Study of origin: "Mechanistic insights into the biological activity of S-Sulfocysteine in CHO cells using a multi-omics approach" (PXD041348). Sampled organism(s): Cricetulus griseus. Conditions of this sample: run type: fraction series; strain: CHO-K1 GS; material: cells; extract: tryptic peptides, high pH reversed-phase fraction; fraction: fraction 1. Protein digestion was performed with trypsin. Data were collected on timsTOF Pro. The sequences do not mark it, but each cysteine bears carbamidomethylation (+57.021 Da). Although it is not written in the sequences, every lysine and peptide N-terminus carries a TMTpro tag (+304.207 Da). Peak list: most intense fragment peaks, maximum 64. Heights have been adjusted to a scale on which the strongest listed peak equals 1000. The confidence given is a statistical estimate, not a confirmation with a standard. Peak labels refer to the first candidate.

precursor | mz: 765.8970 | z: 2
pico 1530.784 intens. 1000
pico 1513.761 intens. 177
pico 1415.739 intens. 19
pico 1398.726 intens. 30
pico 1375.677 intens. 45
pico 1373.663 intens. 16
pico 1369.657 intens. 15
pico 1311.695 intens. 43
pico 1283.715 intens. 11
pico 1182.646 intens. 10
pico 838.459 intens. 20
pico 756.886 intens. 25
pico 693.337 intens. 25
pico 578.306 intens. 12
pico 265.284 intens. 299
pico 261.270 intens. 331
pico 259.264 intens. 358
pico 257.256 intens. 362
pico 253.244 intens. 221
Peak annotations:
y5: 838.459
b3: 578.306
b4: 693.337
b6: 1182.646
b7: 1311.695
b8: 1398.726
prec-H2O²⁺: 756.886
prec: 1530.784
Best candidate: TGDDKGESN (very likely, 90%)
Modified residues: only the fixed ones; Formula: C50[13C]14H105N13[15N]4O25; Share of listed intensity explained: 39%; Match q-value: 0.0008; Precursor neutral mass: 1529.779 Da